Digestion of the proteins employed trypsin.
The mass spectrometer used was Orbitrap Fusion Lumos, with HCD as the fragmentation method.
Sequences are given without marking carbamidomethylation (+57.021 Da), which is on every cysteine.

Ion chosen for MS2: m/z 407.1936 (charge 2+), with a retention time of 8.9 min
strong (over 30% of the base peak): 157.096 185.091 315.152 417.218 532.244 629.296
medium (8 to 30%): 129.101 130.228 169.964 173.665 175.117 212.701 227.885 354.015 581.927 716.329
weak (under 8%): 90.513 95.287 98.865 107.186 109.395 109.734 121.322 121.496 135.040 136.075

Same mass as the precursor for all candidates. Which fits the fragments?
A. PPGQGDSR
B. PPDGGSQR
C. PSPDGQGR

C fits best. b and y ions matched in the spectrum: 2 for A, 2 for B and 7 for C.

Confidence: secure, 99%
Peak annotations: 175.117 [y1], 417.218 [y4], 532.244 [y5], 629.296 [y6], 315.152 [y6++], 716.329 [y7], 185.091 [b2], 157.096 [a2]